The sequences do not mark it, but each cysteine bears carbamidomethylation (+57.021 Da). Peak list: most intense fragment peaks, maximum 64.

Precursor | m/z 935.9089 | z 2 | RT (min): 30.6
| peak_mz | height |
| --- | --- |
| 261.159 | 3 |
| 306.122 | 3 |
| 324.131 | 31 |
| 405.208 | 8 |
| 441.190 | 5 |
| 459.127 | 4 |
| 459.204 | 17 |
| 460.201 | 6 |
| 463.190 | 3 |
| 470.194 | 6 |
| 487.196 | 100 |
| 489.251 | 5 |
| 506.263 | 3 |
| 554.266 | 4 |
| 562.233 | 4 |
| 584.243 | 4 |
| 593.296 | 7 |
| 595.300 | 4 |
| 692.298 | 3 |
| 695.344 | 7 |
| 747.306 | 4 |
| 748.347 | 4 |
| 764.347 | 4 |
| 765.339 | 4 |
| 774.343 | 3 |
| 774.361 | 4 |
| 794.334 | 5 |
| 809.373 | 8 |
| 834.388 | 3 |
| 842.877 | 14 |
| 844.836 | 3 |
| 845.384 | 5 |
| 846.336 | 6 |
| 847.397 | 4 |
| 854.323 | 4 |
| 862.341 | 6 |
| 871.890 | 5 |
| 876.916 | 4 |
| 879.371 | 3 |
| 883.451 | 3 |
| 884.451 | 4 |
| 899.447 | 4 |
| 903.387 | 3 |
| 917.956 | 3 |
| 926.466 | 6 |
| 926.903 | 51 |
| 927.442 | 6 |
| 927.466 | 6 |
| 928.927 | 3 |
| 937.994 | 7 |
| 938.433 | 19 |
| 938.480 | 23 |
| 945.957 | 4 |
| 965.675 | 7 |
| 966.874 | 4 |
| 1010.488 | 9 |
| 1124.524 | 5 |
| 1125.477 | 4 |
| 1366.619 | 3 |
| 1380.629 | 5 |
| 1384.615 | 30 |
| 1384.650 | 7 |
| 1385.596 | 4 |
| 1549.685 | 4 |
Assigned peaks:
ion	m/z
y3	261.159
y5	405.208
y6	506.263
y7	593.296
y12	1124.524
y14	1384.615
y15^2	774.343
y16^2	842.877
b3	324.131
b4	487.196
b5	584.243
b6	747.306
b7	862.341
y14-H2O	1366.619
y15-H2O^2	765.339
b3-H2O	306.122
parent-H2O^2	926.903
Potential peptides:
1. EGHYPYDSVETSTGSGGK - very high, 99%
Chemical formula: C79H115N21O32
Calculated mass: 1869.8017 Da
Precursor error: +0.8 ppm
Matched intensity: 52%
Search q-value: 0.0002
Observed mass: 1869.803 Da
Order not fixed by the main ion series: E1-G2, S8-T11, G14-S15, G16-K18

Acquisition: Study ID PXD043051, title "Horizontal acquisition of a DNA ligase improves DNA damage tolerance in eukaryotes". Sample from Adineta vaga. Experimental condition: material: whole animal soluble protein extract. Peptides were generated by digestion with trypsin. The data come from timsTOF Pro.